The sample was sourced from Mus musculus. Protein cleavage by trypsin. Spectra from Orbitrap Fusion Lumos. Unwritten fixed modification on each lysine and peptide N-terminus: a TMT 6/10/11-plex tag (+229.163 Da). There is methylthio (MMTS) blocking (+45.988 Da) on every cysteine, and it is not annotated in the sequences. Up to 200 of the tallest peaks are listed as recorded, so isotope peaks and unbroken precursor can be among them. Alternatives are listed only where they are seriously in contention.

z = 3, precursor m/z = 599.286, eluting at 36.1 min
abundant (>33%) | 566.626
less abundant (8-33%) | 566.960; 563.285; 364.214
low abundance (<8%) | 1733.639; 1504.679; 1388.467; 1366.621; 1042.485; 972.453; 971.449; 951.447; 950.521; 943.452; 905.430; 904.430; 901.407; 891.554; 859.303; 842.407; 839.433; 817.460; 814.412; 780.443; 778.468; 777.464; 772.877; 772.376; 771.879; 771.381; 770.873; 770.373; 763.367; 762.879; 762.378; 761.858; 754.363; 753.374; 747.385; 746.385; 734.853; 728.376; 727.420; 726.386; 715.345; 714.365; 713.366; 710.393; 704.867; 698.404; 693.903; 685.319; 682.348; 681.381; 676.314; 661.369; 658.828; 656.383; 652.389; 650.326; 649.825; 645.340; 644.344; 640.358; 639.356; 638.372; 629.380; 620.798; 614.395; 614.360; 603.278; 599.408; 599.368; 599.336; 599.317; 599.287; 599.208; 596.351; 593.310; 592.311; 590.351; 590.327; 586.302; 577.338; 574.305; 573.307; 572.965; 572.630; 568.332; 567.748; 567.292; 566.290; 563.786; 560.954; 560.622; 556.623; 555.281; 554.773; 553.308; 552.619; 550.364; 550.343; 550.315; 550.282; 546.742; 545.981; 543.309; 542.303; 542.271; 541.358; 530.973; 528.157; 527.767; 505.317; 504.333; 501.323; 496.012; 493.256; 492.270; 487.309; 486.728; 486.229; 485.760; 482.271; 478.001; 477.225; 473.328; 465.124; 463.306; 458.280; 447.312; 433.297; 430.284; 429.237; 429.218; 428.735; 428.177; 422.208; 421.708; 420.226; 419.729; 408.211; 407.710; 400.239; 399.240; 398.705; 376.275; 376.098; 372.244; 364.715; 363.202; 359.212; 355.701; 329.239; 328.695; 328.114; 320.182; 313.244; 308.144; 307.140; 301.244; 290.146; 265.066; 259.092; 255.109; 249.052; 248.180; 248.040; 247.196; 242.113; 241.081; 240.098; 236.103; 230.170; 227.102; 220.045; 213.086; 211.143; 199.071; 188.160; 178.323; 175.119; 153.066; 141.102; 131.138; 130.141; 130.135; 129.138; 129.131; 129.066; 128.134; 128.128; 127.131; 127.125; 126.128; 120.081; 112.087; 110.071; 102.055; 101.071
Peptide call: VEDAS[Phospho]EEAPLRDR - secure
Mods: phosphorylation on S5
Monoisotopic mass: 1794.8352 Da
From protein: Sarcalumenin (Srl, Q7TQ48)
Location: 22-34
Organism: Mus musculus
Termini: one end was not made by the enzyme
Peak annotations:
- imm. E, 102.055
- imm. R-NH3, 112.087
- reporter, 126.128
- reporter, 127.125
- reporter, 127.131
- reporter, 128.128
- reporter, 128.134
- reporter, 129.131
- reporter, 129.138
- reporter, 130.135
- reporter, 130.141
- reporter, 131.138
- y1, 175.119
- int(PL), 211.143
- cleaved tag, 230.170
- int(EE-H2O), 241.081
- int(EE), 259.092
- y2, 290.146
- a1, 301.244
- y5-NH3(2+), 320.182
- y5(2+), 328.695
- b1, 329.239
- y6-NH3(2+), 355.701
- y6(2+), 364.214
- y6(2+) iso1, 364.715
- y7-H2O(2+), 419.729
- y7-NH3(2+), 420.226
- y7(2+), 428.735
- y3-NH3, 429.218
- y7(2+) iso1, 429.237
- a2, 430.284
- b2, 458.280
- int(PLRD), 482.271
- y8(2+), 493.256
- y9-H3PO4(2+), 527.767
- y4-NH3, 542.303
- y4-NH3 iso1, 543.309
- y10-H3PO4(2+), 563.285
- y10-H3PO4(2+) iso1, 563.786
- p-H3PO4(3+), 566.626
- p-H3PO4(3+) iso1, 566.960
- p-H3PO4(3+) iso2, 567.292
- y9-H2O(2+), 567.748
- b3, 573.307
- b3 iso1, 574.305
- p(3+), 599.287
- y11-H3PO4(2+), 620.798
- y5-H2O, 638.372
- y5-NH3, 639.356
- y5-NH3 iso1, 640.358
- b4, 644.344
- y5, 656.383
- y12-H3PO4(2+), 685.319
- b11-H3PO4(2+), 704.867
- y6-NH3, 710.393
- b5-H3PO4, 713.366
- b5-H3PO4 iso1, 714.365
- y6, 727.420
- b12-H3PO4(2+), 762.378
- b12-H3PO4(2+) iso1, 762.879
- y7-NH3, 839.433
- b6-H3PO4, 842.407
- b7-H3PO4, 971.449
- b7-H3PO4 iso1, 972.453
- b8-H3PO4, 1042.485